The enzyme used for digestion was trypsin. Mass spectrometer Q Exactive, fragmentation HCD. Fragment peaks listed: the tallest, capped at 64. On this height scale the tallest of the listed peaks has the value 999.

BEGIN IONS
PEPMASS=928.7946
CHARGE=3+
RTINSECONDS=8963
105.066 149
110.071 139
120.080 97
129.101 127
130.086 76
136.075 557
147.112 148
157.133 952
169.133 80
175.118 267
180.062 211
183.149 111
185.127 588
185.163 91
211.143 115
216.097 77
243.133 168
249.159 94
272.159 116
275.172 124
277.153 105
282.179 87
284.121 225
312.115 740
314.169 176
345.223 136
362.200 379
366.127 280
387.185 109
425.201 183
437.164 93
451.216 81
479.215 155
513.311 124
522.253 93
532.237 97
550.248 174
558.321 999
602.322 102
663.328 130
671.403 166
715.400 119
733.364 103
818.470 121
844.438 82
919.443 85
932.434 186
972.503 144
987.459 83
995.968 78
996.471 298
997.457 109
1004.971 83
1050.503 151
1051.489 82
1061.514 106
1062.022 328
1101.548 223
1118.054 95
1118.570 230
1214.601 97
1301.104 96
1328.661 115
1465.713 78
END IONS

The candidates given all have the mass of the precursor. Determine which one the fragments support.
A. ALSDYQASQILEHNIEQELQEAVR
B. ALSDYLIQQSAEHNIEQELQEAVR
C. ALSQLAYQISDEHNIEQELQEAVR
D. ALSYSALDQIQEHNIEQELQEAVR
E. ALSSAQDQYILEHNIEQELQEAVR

ALSDYLIQQSAEHNIEQELQEAVR, option B.

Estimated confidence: 99%
Ion assignments:
110.07 → Imm-H
136.08 → Imm-Y
157.13 → a2
175.12 → y1
185.13 → b2
216.10 → internal QS
243.13 → internal IE
249.16 → internal YL-CO
272.16 → b3
277.15 → internal YL
345.22 → y3
366.13 → internal SDY
387.19 → b4
522.25 → a5
532.24 → b5-H2O
550.25 → b5
602.32 → y5
663.33 → b6
715.40 → y6
733.36 → y12^2+
844.44 → y7
932.43 → y16-NH3^2+
972.50 → y8
995.97 → y17-H2O^2+
996.47 → y17-NH3^2+
1004.97 → y17^2+
1061.51 → y18^2+
1101.55 → y9
1118.05 → y19^2+
1328.66 → y11
1465.71 → y12